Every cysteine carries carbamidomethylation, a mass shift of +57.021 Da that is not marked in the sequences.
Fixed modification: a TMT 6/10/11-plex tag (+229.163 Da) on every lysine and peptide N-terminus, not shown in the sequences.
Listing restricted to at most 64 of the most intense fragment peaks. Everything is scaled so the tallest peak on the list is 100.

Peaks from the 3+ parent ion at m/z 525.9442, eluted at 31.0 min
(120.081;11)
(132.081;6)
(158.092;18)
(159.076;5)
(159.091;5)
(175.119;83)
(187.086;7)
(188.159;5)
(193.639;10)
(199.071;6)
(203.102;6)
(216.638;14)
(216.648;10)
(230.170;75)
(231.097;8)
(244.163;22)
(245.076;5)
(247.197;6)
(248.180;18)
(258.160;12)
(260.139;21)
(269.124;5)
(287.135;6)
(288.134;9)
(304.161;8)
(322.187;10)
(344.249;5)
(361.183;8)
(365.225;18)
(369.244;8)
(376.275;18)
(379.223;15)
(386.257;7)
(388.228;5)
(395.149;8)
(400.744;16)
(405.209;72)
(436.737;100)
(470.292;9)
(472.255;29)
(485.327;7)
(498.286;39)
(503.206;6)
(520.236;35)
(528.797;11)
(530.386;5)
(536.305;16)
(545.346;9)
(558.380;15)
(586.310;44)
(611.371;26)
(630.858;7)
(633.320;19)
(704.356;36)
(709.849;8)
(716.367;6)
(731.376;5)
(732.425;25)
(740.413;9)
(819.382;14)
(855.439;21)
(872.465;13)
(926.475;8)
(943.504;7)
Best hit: RELEDALDTER, 99%
Precursor error: +0.3 ppm
Bonds covered: 9 of 10
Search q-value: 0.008
Labelled peaks: y_1-NH3 at 158.092, y_1 at 175.119, b_1++ at 193.639, internal TE-CO at 203.102, cleaved tag at 230.170, internal TE at 231.097, internal ED at 245.076, b_2++ at 258.160, y_2-NH3 at 287.135, y_2 at 304.161, b_4++ at 379.223, y_3 at 405.209, b_5++ at 436.737, b_6++ at 472.255, b_2-NH3 at 498.286, y_4-NH3 at 503.206, y_4 at 520.236, b_7++ at 528.797, b_8++ at 586.310, b_3-NH3 at 611.371, y_5 at 633.320, y_6 at 704.356, b_4-NH3 at 740.413, y_7 at 819.382, b_5-NH3 at 855.439, b_5 at 872.465, b_6-NH3 at 926.475, b_6 at 943.504

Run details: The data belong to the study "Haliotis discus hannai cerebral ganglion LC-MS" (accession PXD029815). Origin (species): Haliotis discus hannai. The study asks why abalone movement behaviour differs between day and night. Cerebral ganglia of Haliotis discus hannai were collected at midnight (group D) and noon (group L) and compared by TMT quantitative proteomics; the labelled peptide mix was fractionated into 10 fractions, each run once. Conditions of this sample: run type: fraction series; material: cerebral ganglion; time of day: 00:00 (group D) and 12:00 (group L) mixed in TMT set. Protein cleavage by trypsin. Acquisition: HCD on LTQ FT.